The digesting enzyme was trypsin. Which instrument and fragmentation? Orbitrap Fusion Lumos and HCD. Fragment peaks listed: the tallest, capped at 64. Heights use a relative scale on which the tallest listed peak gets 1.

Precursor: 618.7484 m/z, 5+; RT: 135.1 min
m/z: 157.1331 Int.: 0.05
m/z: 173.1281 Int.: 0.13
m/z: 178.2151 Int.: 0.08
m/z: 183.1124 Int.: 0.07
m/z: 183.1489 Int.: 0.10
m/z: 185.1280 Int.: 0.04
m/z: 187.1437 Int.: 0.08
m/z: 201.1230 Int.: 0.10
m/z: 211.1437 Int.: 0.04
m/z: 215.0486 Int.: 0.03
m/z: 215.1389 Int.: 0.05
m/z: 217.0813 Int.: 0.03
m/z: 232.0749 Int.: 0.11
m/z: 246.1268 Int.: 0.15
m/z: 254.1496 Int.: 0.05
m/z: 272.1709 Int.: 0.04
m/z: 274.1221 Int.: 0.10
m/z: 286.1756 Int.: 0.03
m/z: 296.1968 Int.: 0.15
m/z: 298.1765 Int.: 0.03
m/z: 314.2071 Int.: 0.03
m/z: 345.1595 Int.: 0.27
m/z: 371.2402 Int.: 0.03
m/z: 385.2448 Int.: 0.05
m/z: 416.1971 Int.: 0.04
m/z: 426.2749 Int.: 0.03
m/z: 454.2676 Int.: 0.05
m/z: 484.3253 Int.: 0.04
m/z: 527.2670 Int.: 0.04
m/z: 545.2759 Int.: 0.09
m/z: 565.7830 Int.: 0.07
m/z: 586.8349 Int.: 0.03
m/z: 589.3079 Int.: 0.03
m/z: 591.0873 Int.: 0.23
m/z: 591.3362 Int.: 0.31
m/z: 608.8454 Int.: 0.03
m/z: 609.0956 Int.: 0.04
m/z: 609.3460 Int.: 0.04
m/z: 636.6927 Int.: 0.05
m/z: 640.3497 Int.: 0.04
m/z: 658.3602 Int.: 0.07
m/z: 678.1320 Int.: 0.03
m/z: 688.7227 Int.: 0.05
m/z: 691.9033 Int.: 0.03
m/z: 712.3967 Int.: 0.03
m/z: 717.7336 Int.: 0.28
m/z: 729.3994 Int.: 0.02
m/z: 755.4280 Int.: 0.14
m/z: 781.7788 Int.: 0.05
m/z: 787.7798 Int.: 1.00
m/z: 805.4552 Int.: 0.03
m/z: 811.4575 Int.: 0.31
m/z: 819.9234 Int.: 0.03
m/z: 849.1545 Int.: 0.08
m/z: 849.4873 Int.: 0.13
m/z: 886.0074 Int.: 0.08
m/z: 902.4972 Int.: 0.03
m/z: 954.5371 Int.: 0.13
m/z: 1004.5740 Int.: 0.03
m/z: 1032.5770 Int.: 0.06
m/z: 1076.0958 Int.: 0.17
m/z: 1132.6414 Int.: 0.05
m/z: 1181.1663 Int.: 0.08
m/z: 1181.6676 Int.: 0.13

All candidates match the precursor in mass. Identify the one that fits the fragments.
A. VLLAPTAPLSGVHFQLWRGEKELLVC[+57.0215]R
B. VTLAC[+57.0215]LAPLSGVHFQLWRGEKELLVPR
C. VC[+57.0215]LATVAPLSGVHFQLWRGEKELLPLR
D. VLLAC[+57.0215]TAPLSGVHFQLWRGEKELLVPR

It is B, VTLAC[+57.0215]LAPLSGVHFQLWRGEKELLVPR.

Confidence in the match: confident
Marked peaks: 787.7798 = y20^3 | 811.4575 = y21^3 | 717.7336 = y18^3 | 345.1595 = int(LAC[+57.0215]) | 1076.0958 = y18^2 | 296.1968 = b3-H2O | 246.1268 = int(C[+57.0215]L-CO) | 755.4280 = y19^3 | 849.4873 = y22^3+i | 1181.6676 = y20^2+i | 173.1281 = a2 | 954.5371 = y15^2 | 232.0749 = int(AC[+57.0215]) | 274.1221 = int(C[+57.0215]L) | 183.1489 = int(PL-CO) | 201.1230 = b2 | 545.2759 = b5 | 886.0074 = y14^2 | 187.1437 = int(TL-CO) | 1181.1663 = y20^2 | 849.1545 = y22^3 | 183.1124 = b2-H2O | 658.3602 = b6 | 1032.5770 = y17^2 | 215.1389 = int(TL) | 157.1331 = int(LA-CO) | 454.2676 = int(PLSGV) | 1132.6414 = y19^2 | 688.7227 = y17^3 | 636.6927 = y15^3 | 385.2448 = b4 | 211.1437 = int(PL) | 185.1280 = int(LA) | 640.3497 = b6-H2O | 416.1971 = int(AC[+57.0215]LA) | 527.2670 = b5-H2O | 484.3253 = y4 | 272.1709 = y2 | 298.1765 = int(PLS) | 902.4972 = y23^3 | 286.1756 = int(TLA) | 691.9033 = y11^2 | 371.2402 = y3 | 314.2071 = b3 | 729.3994 = b7